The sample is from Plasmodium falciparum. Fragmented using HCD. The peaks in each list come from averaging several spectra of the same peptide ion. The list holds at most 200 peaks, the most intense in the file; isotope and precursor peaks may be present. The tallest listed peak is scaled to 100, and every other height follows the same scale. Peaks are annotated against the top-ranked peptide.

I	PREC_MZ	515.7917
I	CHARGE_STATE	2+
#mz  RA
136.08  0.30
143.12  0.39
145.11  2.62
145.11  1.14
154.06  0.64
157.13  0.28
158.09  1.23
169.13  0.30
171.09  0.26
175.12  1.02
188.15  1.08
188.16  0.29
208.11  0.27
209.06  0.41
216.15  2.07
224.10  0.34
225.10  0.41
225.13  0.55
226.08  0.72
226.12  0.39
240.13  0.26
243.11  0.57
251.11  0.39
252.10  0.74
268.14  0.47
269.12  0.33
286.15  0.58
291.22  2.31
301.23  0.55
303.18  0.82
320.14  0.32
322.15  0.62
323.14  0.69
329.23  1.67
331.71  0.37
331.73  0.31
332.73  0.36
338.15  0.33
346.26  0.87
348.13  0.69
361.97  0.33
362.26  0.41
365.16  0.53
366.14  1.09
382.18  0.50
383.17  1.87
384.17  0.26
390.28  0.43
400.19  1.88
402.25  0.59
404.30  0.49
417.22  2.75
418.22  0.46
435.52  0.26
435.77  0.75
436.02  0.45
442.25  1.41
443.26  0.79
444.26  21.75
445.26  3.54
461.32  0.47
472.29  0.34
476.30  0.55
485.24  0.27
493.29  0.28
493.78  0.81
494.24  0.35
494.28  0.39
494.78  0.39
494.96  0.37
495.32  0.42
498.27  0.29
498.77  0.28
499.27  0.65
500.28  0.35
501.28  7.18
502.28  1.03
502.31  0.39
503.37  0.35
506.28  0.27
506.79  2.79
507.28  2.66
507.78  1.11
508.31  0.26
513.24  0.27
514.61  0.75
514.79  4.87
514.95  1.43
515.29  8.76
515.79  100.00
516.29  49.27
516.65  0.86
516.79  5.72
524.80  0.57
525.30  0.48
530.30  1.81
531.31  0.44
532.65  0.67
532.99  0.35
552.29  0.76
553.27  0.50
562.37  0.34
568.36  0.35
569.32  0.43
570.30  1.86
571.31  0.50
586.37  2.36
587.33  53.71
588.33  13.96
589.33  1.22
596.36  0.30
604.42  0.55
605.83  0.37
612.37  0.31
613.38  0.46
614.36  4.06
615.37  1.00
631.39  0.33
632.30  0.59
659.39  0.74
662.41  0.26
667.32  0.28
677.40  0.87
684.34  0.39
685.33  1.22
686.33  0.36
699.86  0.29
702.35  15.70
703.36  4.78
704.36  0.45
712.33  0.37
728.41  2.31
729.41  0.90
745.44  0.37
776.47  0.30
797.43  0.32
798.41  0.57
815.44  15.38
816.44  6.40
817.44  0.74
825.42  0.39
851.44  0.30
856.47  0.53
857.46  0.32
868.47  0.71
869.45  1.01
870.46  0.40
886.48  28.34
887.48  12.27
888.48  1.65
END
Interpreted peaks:
175.12  y_1 +R
303.18  y_2 +Q
417.22  y_3 +N
530.30  y_4 +I
587.33  y_5 +G
702.35  y_6 +D
815.44  y_7 +I
216.15  b_1 +[iTRAQ4plex]-A
329.23  b_2 +I
444.26  b_3 +D
501.28  b_4 +G
614.36  b_5 +I
728.41  b_6 +N
856.47  b_7 +Q
158.09  y_1-NH3
286.15  y_2-NH3
400.19  y_3-NH3
570.30  y_5-NH3
684.34  y_6-H2O
685.33  y_6-NH3
797.43  y_7-H2O
798.41  y_7-NH3
596.36  b_5-H2O
301.23  a_2
586.37  a_5
506.79  parent-H2O++
507.28  parent-NH3++
515.79  parent++
243.11  NQ internal
145.11  intact tag
418.22  y_3 isotope
445.26  b_3 isotope
502.28  b_4 isotope
507.78  parent-NH3++ isotope
516.29  parent++ isotope
516.79  parent++ 2nd isotope
531.31  y_4 isotope
571.31  y_5-NH3 isotope
588.33  y_5 isotope
589.33  y_5 2nd isotope
615.37  b_5 isotope
686.33  y_6-NH3 isotope
703.36  y_6 isotope
704.36  y_6 2nd isotope
729.41  b_6 isotope
816.44  y_7 isotope
817.44  y_7 2nd isotope
Best match: [iTRAQ4plex]-AIDGINQR
Posterior probability: 0.99
Modified residues: an iTRAQ 4-plex tag on the N-terminus | Elemental formula: C40[13C]3H75N14[15N]O14 | Theoretical neutral mass: 1029.5689 Da | Explained intensity: 76% | Order not shown by the fragments: none